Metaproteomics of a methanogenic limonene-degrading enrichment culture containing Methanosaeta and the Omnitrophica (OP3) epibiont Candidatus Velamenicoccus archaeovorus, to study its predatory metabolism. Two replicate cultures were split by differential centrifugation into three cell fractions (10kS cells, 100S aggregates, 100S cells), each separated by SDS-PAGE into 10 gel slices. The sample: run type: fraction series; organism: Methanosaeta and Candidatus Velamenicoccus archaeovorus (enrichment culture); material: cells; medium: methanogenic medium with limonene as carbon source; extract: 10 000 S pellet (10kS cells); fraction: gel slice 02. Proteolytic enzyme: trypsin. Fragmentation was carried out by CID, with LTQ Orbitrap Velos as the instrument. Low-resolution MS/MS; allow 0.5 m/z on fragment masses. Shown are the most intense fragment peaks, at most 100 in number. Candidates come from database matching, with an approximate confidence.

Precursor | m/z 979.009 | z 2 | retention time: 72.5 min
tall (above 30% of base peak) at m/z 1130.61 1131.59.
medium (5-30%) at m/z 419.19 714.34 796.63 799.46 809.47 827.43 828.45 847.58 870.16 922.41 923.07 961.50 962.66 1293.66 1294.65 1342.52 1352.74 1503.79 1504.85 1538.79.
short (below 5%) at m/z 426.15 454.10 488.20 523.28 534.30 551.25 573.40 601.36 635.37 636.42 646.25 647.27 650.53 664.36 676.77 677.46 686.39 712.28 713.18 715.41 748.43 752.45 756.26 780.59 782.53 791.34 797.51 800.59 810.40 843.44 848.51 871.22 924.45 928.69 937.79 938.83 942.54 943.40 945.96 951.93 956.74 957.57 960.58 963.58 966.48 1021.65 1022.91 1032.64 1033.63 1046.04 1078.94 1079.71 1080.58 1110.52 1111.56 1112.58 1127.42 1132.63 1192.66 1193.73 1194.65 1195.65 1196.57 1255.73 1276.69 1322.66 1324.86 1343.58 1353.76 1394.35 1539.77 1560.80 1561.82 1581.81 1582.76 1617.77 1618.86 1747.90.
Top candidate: LPEGGPLYPADVLTDFPR
Match confidence: secure, 99%
Monoisotopic mass: 1955.9993 Da | Matched intensity: 61% | Bond coverage: 13 of 17 | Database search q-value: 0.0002 | Observed mass: 1956.003 Da
Ion assignments:
  419.19 y3
  523.28 a6
  534.30 y4
  551.25 b6
  635.37 y5
  636.42 a7
  664.36 b7
  748.43 y6
  752.45 y13^2
  799.46 a8
  827.43 b8
  828.45 b8 M+1
  847.58 y7
  848.51 y7 M+1
  922.41 y17^2
  924.45 b9
  1110.52 b11
  1111.56 b11 M+1
  1130.61 y10
  1131.59 y10 M+1
  1276.69 y11-NH3
  1293.66 y11
  1294.65 y11 M+1
  1322.66 b13
  1503.79 y13
  1504.85 y13 M+1
  1538.79 b15
  1539.77 b15 M+1
  1560.80 y14
  1561.82 y14 M+1
  1617.77 y15
  1618.86 y15 M+1